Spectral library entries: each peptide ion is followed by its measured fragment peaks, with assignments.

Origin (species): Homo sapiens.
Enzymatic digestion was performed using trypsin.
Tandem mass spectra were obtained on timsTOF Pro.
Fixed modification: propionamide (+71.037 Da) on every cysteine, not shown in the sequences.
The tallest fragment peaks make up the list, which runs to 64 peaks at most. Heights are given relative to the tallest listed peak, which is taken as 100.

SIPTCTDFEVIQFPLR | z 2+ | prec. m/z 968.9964
peak_mz=298.172; intensity=4; annotation=b3
peak_mz=316.193; intensity=4
peak_mz=385.258; intensity=4; annotation=y3
peak_mz=430.216; intensity=4
peak_mz=475.220; intensity=4
peak_mz=486.248; intensity=5
peak_mz=500.253; intensity=4
peak_mz=501.262; intensity=7
peak_mz=503.283; intensity=6
peak_mz=505.238; intensity=8
peak_mz=518.254; intensity=6
peak_mz=532.330; intensity=9; annotation=y4
peak_mz=575.310; intensity=4
peak_mz=599.321; intensity=8
peak_mz=617.334; intensity=14
peak_mz=618.317; intensity=6
peak_mz=634.362; intensity=4
peak_mz=660.384; intensity=12; annotation=y5
peak_mz=680.363; intensity=4
peak_mz=689.356; intensity=11
peak_mz=697.332; intensity=4
peak_mz=707.367; intensity=4
peak_mz=717.393; intensity=9
peak_mz=718.375; intensity=7
peak_mz=719.374; intensity=8
peak_mz=773.468; intensity=18; annotation=y6
peak_mz=789.408; intensity=6
peak_mz=789.432; intensity=4
peak_mz=803.389; intensity=11
peak_mz=829.907; intensity=4
peak_mz=872.526; intensity=8; annotation=y7
peak_mz=872.547; intensity=4
peak_mz=873.484; intensity=4
peak_mz=889.478; intensity=5
peak_mz=904.427; intensity=5
peak_mz=907.490; intensity=5
peak_mz=917.459; intensity=16
peak_mz=930.498; intensity=12
peak_mz=960.959; intensity=4
peak_mz=963.478; intensity=5
peak_mz=966.440; intensity=8
peak_mz=971.028; intensity=6
peak_mz=971.446; intensity=5
peak_mz=971.521; intensity=12
peak_mz=972.176; intensity=7
peak_mz=1001.573; intensity=10; annotation=y8
peak_mz=1045.530; intensity=14
peak_mz=1115.545; intensity=13
peak_mz=1132.596; intensity=6
peak_mz=1192.591; intensity=14
peak_mz=1193.559; intensity=4
peak_mz=1203.570; intensity=4
peak_mz=1260.611; intensity=7
peak_mz=1260.663; intensity=4
peak_mz=1263.679; intensity=4; annotation=y10
peak_mz=1320.656; intensity=27
peak_mz=1364.725; intensity=6; annotation=y11
peak_mz=1419.704; intensity=7
peak_mz=1621.796; intensity=9; annotation=y13-H2O
peak_mz=1736.868; intensity=100; annotation=y14
peak_mz=1739.785; intensity=4
peak_mz=1917.883; intensity=10
peak_mz=1934.952; intensity=14
peak_mz=1937.969; intensity=35
ID confidence: 99%